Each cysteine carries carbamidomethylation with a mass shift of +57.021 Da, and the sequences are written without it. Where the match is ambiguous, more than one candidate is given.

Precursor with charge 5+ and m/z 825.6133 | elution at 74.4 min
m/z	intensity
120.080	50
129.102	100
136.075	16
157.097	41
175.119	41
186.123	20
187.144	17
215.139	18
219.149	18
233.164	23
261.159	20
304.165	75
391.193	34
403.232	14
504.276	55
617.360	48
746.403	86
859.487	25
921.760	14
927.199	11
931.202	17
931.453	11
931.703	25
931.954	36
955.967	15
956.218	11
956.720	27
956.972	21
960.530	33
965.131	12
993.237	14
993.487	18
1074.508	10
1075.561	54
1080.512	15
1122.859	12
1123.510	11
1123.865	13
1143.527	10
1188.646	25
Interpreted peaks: y1 (175.12), y3 (391.19), y4 (504.28), y5 (617.36), y6 (746.40), y7 (859.49), y8 (960.53), y9 (1075.56), y10 (1188.65), y27+++ (1122.86), b1 (157.10), b2 (304.17), b3 (403.23), a1 (129.10), internal GK (186.12), internal TI-CO (187.14), internal TI (215.14), imm F (120.08), imm Y (136.08)
Matches:
- (+43.01)-LFVGGIKEDTEEHHLRDYFEEYGKIDTIEIITDR: probable
Calculated mass: 4123.0175 Da; Intensity explained: 68%; Cleavages seen: 13 of 33; Protein match: Heterogeneous nuclear ribonucleoproteins A2/B1 (HNRNPA2B1, P22626); Residues: 114-147; Species: Homo sapiens; Order not shown by the fragments: G4-K7, E8-K24, T32-D33

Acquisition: The sample was sourced from Homo sapiens. Digestion of the proteins employed trypsin. Ion dissociation was performed by HCD.